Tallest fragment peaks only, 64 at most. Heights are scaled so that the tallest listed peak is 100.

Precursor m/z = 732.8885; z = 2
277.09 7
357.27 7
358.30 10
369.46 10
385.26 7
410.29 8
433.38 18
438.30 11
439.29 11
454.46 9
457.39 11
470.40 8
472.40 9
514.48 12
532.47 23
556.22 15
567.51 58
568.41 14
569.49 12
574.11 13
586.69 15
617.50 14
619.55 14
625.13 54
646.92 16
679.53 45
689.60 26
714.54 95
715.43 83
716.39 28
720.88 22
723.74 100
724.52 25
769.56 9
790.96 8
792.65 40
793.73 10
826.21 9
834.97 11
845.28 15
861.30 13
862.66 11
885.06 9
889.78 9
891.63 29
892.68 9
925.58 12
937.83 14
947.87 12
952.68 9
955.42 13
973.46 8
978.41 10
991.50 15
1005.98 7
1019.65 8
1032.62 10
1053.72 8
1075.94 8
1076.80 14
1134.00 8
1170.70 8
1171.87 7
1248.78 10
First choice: SEDGGQVLFVGTKK
Match probability: 0.99
Mods: none
Chemical formula: C64H105N17O22
Theoretical neutral mass: 1463.7620 Da
Share of listed intensity explained: 42%
Backbone bonds with an ion: 10 of 13
Source protein: Small ribosomal subunit protein uS2 (rpsB, A6QGF6)
Position in protein: 61-74
Protein's organism: Staphylococcus aureus
Observed mass: 1463.762 Da
Peptide ends: one end was not made by the enzyme
Order taken from the database: G11-K14
Peak identities: y(4)+ = 433.38, y(5)+ = 532.47, y(6)+ = 679.53, y(7)+ = 792.65, y(8)+ = 891.63, y(9)+ = 1019.65, y(10)+ = 1076.80, y(11)++ = 567.51, y(12)+ = 1248.78, y(12)++ = 625.13, y(13)++ = 689.60, b(10)+ = 1032.62, y(3)-H2O+ = 358.30, y(5)-H2O+ = 514.48, b(6)-H2O+ = 556.22, precursor-H2O++ = 723.74, y(7)+ isotope = 793.73, y(8)+ isotope = 892.68

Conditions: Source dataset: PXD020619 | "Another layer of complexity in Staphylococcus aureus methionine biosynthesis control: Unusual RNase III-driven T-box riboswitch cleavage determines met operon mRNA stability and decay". Sampled organism(s): Staphylococcus aureus subsp. aureus str. Newman. Sample conditions: strain: Newman; material: cells; medium: chemically defined medium without methionine; treatment: methionine addition after methionine deprivation; dose: 10 mM methionine. Proteins were proteolysed with trypsin. MS2 resolution: low (0.5 m/z tolerance).